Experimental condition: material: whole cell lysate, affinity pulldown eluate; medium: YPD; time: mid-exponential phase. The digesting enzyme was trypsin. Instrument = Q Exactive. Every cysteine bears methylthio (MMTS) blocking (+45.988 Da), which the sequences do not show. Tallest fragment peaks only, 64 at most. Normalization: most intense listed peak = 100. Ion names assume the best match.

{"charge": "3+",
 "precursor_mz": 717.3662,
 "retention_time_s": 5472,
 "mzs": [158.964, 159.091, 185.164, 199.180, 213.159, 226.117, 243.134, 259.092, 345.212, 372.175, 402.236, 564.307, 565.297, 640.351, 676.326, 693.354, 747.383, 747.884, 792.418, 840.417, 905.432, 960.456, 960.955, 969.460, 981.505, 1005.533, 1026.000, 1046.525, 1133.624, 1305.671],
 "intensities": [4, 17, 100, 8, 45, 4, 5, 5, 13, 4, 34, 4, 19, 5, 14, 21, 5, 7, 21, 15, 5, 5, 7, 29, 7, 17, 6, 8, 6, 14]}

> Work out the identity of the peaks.
y3 (345.212), y4 (402.236), y5 (565.297), y6 (693.354), y7 (792.418), y9 (1005.533), y10 (1133.624), y12 (1305.671), y14^2 (747.383), y15^2 (840.417), y17^2 (969.460), y18^2 (1026.000), b2 (213.159), y6-NH3 (676.326), y17-H2O^2 (960.456), y17-NH3^2 (960.955), a2 (185.164), internal-IE (243.134), internal-EE (259.092), internal-IEE (372.175), W immonium (159.091), y14^2 M+1 (747.884)

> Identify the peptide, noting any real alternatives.
VIEEWSTGDKNVVQYGPTK (confidence 0.99)

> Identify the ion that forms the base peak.
m/z 185.164 is due to a2, that is, the first 2 residues (VI), charge 1+, minus CO.

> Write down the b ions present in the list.
b2.

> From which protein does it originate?
Vacuolar import and degradation protein 27 (VID27, P40157), residues 504 to 522.